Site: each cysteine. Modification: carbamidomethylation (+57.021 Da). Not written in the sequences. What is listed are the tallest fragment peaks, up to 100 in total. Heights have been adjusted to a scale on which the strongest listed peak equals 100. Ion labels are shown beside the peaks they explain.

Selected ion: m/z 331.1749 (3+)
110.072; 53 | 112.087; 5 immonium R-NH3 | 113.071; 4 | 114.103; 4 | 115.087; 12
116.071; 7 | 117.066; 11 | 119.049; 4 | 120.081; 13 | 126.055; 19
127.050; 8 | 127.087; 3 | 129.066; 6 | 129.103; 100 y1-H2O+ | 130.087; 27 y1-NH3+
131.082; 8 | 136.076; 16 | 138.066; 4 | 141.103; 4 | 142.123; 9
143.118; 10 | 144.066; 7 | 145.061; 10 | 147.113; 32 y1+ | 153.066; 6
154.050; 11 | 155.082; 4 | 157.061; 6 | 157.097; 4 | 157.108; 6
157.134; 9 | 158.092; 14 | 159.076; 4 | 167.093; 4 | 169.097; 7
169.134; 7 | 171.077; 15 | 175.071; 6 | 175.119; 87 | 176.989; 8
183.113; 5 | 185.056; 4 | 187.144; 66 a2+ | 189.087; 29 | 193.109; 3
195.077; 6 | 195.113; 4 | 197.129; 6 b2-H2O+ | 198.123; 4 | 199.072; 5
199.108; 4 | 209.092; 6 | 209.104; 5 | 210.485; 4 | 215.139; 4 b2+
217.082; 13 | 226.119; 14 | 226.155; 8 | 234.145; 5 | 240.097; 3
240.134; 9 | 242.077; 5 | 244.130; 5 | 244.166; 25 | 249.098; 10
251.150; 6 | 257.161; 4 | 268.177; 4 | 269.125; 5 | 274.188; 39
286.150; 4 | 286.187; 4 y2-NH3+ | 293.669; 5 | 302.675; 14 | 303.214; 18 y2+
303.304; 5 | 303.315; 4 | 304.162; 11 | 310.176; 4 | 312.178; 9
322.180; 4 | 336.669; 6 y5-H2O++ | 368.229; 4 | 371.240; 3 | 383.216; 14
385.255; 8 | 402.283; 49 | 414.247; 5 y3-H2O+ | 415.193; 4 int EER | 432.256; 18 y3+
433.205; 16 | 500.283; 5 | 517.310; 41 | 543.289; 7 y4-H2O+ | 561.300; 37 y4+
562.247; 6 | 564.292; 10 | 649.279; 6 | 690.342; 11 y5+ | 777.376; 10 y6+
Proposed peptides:
  TISEEERK (prob. 0.98)
Elemental formula: C40H70N12O17
Intensity explained: 29%
Order taken from the database: T1-I2

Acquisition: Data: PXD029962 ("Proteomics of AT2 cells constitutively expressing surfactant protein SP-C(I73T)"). The biological material was derived from Mus musculus. The digesting enzyme was trypsin. MS2 spectra: HCD, acquired on Q Exactive HF.